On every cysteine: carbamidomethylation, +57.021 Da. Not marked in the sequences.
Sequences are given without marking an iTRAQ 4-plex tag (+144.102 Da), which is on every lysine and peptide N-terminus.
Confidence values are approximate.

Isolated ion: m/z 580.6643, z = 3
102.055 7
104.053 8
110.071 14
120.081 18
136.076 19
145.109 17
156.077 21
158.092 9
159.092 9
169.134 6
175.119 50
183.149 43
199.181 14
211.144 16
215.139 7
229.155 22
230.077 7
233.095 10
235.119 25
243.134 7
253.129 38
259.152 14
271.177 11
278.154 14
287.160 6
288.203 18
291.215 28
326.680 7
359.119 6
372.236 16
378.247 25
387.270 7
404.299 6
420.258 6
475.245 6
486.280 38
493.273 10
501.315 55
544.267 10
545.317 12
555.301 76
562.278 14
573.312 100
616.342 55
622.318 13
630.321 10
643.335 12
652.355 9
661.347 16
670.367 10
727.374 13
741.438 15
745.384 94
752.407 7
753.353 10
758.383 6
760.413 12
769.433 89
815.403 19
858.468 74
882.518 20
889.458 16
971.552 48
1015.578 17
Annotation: 102.06 = E immonium; 145.11 = whole tag; 158.09 = y1-NH3; 175.12 = y1; 215.14 = internal-LE-CO; 230.08 = internal-DN; 243.13 = internal-LE; 259.15 = b1; 271.18 = y2-NH3; 288.20 = y2; 359.12 = internal-EDN; 372.24 = b2; 387.27 = y3; 486.28 = b3; 501.32 = y4; 545.32 = a4; 555.30 = b4-H2O; 573.31 = b4; 616.34 = y5; 652.36 = b5-H2O; 670.37 = b5; 727.37 = y6-H2O; 741.44 = a6; 745.38 = y6; 752.41 = b6-NH3; 769.43 = b6; 858.47 = y7; 882.52 = b7; 971.55 = y8
Peptide matches: {"NLNSPVLLEDNVLR": "99%"}
Error: +0.7 ppm
Share of listed intensity explained: 63%
Observed mass: 1738.971 Da

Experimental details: Sample: Mus musculus. Sample details: material: sperm; itraq mix: Cmtm4 knockout and wild type. Digested with trypsin. Instrument used: Q Exactive.